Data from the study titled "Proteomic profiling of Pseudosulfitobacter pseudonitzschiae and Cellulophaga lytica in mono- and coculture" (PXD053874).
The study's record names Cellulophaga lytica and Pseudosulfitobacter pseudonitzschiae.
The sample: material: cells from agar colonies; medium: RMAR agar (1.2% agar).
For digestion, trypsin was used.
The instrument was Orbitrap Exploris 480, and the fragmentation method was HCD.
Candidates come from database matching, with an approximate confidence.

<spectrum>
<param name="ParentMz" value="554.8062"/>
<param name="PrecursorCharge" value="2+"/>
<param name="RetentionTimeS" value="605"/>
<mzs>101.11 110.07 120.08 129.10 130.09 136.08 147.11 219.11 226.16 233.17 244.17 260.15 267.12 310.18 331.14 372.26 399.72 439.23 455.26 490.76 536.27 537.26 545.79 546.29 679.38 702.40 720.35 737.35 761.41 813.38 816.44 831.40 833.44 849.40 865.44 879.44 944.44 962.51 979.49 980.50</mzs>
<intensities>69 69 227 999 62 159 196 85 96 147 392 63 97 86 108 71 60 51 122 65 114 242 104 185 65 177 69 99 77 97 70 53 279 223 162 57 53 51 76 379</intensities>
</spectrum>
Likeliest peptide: KFMAQMKPK 99%
Molecular formula: C50H85N13O11S2
Intensity explained: 64%
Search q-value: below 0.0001
Species: Cellulophaga lytica
Precursor neutral mass: 1107.598 Da
Residues whose order the peaks leave open: A4-M6
Annotation:
147.11	y1 +K
244.17	y2 +P
372.26	y3 +K
702.40	y6 +AQM
833.44	y7 +M
980.50	y8 +F
490.76	y8++
737.35	b6
865.44	b7 +K
962.51	b8 +P
129.10	y1-H2O
130.09	y1-NH3
226.16	y2-H2O
101.11	a1
545.79	p-H2O++
546.29	p-NH3++
331.14	int(MAQ)
120.08	F immonium